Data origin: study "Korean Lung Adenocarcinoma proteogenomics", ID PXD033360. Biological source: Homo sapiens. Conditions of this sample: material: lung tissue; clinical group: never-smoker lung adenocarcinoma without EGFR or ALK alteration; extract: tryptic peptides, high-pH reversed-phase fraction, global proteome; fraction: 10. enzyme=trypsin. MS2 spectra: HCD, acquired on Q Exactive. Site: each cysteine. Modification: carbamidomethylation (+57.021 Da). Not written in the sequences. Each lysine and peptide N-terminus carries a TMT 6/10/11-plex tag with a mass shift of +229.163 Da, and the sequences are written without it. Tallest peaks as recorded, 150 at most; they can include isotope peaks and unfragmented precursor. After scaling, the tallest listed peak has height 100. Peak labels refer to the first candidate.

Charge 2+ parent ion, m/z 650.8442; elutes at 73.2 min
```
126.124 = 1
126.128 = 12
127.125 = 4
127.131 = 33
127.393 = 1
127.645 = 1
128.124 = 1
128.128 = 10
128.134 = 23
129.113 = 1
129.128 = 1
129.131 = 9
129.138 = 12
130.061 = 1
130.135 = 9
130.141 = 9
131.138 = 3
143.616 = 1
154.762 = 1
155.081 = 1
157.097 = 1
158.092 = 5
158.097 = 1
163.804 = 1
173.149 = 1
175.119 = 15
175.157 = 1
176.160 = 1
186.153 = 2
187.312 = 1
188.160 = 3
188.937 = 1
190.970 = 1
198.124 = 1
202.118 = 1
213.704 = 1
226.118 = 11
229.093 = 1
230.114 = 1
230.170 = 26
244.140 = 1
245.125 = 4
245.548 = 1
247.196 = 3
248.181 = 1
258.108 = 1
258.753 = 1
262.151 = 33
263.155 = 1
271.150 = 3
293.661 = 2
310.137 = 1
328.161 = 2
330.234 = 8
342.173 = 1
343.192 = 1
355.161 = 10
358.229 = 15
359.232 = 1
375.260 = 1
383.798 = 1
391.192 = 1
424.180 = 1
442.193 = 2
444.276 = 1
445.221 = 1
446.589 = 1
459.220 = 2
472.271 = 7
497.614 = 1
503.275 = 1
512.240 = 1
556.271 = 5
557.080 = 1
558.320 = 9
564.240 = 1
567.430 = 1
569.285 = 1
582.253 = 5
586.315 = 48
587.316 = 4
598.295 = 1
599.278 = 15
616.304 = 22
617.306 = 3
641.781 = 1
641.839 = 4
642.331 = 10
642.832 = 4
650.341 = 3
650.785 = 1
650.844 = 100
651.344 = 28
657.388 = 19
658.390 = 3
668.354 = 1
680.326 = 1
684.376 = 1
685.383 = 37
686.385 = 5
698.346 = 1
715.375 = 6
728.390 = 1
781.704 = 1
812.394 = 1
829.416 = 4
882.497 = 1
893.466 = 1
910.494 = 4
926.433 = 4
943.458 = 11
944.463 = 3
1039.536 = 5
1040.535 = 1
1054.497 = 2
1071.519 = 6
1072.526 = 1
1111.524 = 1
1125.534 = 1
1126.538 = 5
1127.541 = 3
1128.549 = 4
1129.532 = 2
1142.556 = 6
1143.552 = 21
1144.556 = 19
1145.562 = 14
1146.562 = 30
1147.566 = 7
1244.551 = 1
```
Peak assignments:
mz,ion
126.124,reporter ion
126.128,reporter ion
127.125,reporter ion
127.131,reporter ion
128.124,reporter ion
128.128,reporter ion
128.134,reporter ion
129.113,imm. R
129.128,reporter ion
129.131,reporter ion
129.138,reporter ion
130.135,reporter ion
130.141,reporter ion
131.138,reporter ion
158.092,y1-NH3
175.119,y1
198.124,int(PQ-CO)
226.118,int(PQ)
229.093,int(NN)
230.114,int(QE-CO)
230.170,whole tag
244.140,y2-H2O
245.125,y2-NH3
258.108,int(QE)
262.151,y2
263.155,y2 M+1
328.161,int(NNV)
330.234,a1
355.161,int(PQE)
358.229,b1
359.232,b1 M+1
391.192,y3
442.193,int(PQES)
444.276,a2
472.271,b2
558.320,a3
569.285,b3-NH3
586.315,b3
587.316,b3 M+1
598.295,y5-H2O
599.278,y5-NH3
616.304,y5
617.306,y5 M+1
641.839,p-H2O(2+)
642.331,p-NH3(2+)
642.832,p-NH3(2+) M+1
650.844,p(2+)
651.344,p(2+) M+1
657.388,a4
658.390,a4 M+1
668.354,b4-NH3
685.383,b4
686.385,b4 M+1
698.346,y6-NH3
715.375,y6
812.394,y7-NH3
829.416,y7
882.497,a6
893.466,b6-NH3
910.494,b6
926.433,y8-NH3
943.458,y8
944.463,y8 M+1
1039.536,b7
1040.535,b7 M+1
Suggested sequence: QNNVPQESR (99%)
Chemical formula: C50[13C]4H90N17[15N]O19; Calculated mass: 1299.6734 Da; Precursor mass error: +0.3 ppm; Matched intensity: 78%; Bond coverage: 7 of 8; Observed mass: 1299.674 Da; Residues the ladder does not order: P5-Q6